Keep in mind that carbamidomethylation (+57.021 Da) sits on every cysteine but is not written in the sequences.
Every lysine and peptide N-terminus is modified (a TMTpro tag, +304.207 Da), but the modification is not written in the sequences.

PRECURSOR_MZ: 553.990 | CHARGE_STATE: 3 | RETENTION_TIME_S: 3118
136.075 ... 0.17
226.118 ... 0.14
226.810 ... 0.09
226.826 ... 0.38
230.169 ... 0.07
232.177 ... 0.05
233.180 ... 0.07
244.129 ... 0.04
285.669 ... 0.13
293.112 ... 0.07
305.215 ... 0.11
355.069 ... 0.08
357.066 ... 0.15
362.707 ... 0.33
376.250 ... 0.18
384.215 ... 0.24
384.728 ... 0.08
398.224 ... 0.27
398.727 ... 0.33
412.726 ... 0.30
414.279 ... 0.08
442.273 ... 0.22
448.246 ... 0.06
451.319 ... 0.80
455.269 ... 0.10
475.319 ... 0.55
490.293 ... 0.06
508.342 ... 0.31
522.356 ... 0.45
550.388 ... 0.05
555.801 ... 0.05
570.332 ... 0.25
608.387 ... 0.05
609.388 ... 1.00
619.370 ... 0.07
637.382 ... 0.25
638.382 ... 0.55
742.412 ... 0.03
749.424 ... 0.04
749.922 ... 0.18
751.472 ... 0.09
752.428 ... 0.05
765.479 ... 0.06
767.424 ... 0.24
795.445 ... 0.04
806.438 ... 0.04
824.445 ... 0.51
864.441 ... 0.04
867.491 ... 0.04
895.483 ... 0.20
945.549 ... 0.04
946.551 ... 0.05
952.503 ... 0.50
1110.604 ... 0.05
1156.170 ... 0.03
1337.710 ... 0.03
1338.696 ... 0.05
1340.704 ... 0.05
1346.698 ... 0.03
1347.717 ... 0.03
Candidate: AVYQ(deam)GAGVSAK, 99%
Molecular formula: C62[13C]14H124N14[15N]4O22 | Bond coverage: 10 of 10
Identified fragments:
609.388  y3
451.319  y1
638.382  b3
475.319  b2
824.445  b5
952.503  b7
522.356  y2
767.424  b4
895.483  b6
376.250  b1
136.075  imm Y
226.118  int GVS-H2O
305.215  intact tag
293.112  int YQ(deam)
765.479  y5
244.129  int GVS
806.438  b5-H2O
867.491  a6

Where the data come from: The proteins underwent trypsin digestion. Instrument used: Orbitrap Fusion Lumos.